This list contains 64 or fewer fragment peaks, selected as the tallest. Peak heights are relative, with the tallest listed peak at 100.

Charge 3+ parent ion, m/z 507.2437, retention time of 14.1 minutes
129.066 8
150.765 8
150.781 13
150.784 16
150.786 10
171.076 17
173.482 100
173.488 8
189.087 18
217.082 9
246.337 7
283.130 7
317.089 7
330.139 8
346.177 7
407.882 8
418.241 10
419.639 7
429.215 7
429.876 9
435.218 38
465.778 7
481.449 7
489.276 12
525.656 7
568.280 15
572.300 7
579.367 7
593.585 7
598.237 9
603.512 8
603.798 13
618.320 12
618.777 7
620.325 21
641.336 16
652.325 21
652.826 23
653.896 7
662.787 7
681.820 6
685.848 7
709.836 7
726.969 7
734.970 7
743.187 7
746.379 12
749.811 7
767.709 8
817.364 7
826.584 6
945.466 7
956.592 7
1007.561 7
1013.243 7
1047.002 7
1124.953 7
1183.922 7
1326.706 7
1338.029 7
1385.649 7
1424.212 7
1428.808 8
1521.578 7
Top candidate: TDPANM(ox)KQEAATAR
Estimated confidence: secure, 99%
Modified residues: oxidation on M6
Elemental formula: C60H102N20O24S
Calculated mass: 1518.7097 Da
Precursor error: -0.3 ppm
Matched intensity: 30%
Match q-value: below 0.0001
Taxon: Chlamydomonas reinhardtii
Precursor neutral mass: 1518.709 Da
Order not shown by the fragments: N5-K7, A11-R14
Identified fragments:
ion	m/z
a2+	189.087
b2+	217.082
y4+	418.241
y12+++	435.218
y5+	489.276
y10++	568.280
y11++	603.798
y6+	618.320
y12-CH4SO++	620.325
y12++	652.325
y12++ M+1	652.826
y13++	709.836
y7+	746.379

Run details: The analysed material came from Chlamydomonas reinhardtii. Conditions of this sample: material: soluble secretome of mating gametes; extract: SDS-PAGE gel slice, tryptic digest. Digestion was done with trypsin. Acquired on Orbitrap Fusion with HCD.